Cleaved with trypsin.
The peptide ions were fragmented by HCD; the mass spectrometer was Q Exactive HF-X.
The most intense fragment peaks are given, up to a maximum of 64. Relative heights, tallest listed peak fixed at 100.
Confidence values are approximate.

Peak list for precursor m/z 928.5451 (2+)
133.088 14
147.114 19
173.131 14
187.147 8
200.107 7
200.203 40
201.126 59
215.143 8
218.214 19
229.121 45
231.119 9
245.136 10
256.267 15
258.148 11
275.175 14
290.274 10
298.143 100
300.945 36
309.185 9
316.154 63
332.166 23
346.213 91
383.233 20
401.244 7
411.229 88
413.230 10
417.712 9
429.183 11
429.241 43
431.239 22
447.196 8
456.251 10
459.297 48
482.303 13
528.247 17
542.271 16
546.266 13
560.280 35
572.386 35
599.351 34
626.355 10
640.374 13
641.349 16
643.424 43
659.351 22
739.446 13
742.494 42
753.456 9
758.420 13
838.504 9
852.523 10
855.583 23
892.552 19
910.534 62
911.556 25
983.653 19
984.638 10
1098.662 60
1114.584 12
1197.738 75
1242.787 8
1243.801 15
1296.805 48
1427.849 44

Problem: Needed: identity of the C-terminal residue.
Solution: K = lysine.

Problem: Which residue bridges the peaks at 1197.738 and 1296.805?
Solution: It works out to 99.067, which fits valine (V) (residue mass 99.068).

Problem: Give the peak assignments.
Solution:
y1 +K 147.114
y2 +Q 275.175
y3 +A 346.213
y4 +I 459.297
y5 +L 572.386
y6 +A 643.424
y7 +V 742.494
y8 +I 855.583
y9 +Q 983.653
y10 +D 1098.662
y11 +V 1197.738
y12 +V 1296.805
y13 +M 1427.849
b2 +DI 229.121
b3 +S 316.154
b4 +I 429.241
b5 +M 560.280
b6 +V 659.351
b7 +V 758.420
b10 +DQI 1114.584
y2-NH3 258.148
b3-H2O 298.143
b4-H2O 411.229
b5-H2O 542.271
b6-H2O 641.349
a2 201.126
a4 401.244
int. AQ 200.107
int. MV 231.119
int. IM 245.136
int. SIM 332.166
int. SIMV 431.239
int. VDQI 456.251

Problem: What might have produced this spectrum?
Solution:
- DISIMVVDQIVALIAQK (prob. 0.99)

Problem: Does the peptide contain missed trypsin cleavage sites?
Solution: Zero.

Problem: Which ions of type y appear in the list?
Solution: y1, y2, y3, y4, y5, y6, y7, y8, y9, y10, y11, y12 and y13.

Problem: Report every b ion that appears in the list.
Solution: b2, b3, b4, b5, b6, b7 and b10.